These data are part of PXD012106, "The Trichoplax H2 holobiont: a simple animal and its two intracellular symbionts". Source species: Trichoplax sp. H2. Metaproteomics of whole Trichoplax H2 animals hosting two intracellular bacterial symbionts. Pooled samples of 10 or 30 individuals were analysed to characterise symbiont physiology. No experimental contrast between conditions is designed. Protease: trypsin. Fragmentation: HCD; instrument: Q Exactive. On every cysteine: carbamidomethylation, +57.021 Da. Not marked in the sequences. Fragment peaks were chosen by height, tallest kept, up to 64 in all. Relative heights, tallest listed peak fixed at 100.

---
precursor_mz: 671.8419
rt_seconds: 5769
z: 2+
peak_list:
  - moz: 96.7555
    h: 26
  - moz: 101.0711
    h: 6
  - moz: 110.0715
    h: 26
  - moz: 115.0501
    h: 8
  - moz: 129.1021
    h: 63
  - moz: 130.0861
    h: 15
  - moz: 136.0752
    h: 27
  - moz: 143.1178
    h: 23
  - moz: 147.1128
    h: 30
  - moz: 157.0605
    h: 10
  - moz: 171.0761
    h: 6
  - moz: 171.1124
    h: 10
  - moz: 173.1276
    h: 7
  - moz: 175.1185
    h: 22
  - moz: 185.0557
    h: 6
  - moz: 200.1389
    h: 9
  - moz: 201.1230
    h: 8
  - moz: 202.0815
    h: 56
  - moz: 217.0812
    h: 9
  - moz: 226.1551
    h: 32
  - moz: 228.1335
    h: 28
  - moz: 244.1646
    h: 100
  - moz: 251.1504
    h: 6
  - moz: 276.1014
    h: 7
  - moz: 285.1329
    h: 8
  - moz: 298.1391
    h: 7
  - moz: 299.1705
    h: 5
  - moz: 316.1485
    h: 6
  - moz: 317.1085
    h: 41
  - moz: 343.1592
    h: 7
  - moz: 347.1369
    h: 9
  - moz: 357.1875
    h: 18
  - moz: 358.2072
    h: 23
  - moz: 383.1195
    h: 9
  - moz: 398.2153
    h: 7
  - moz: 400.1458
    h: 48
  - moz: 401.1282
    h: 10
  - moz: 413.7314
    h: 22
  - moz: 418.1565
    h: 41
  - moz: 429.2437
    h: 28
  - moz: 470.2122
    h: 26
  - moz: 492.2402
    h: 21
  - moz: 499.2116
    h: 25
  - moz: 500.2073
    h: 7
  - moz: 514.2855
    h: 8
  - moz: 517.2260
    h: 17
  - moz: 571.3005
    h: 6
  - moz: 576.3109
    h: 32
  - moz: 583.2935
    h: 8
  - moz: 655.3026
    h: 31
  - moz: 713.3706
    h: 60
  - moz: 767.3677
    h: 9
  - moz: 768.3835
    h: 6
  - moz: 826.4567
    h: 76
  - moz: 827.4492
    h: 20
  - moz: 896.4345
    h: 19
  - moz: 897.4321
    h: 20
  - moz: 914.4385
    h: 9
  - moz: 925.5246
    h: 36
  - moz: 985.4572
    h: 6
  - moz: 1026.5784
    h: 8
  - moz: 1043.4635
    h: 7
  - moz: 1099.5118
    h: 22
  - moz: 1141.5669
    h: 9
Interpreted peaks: y1 +K 147.1128, y2 +P 244.1646, y3 +N 358.2072, y4 +A 429.2437, y5 +F 576.3109, y6 +H 713.3706, y6^2+ 357.1875, y7 +I 826.4567, y7^2+ 413.7314, y8 +V 925.5246, y9 +T 1026.5784, y10^2+ +D 571.3005, b2 +SN 202.0815, b3 +D 317.1085, b4 +T 418.1565, b5 +V 517.2260, b7 +IH 767.3677, b8 +F 914.4385, b10 +AN 1099.5118, y1-H2O 129.1021, y1-NH3 130.0861, y2-H2O 226.1551, b2-NH3 185.0557, b4-H2O 400.1458, b4-NH3 401.1282, b5-H2O 499.2116, b8-H2O 896.4345, TV-CO internal 173.1276, TV internal 201.1230, DT internal 217.0812, IH internal 251.1504, HF internal 285.1329, DTV-H2O internal 298.1391, DTV internal 316.1485, IHF internal 398.2153, HFAN internal 470.2122, immonium H 110.0715, b8-H2O M+1 897.4321
Interpretation: SNDTVIHFANPK
Certainty: 99%
Explained intensity: 74%
Cleavages seen: 10 of 11
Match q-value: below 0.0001
Protein match: Transcription factor BTF3 (TRIADDRAFT_64133, B3S3N5)
Position in protein: 65-76
Measured neutral mass: 1341.669 Da
Order taken from the database: S1-N2
Further peaks fit a co-eluting peptide: VAGAM(ox)QLYSTER, charge 2, m/z 671.33; its peaks: b2 171.1124, y1 175.1185, b3 228.1335, b4 299.1705, y4 492.2402, y5 655.3026, y6 768.3835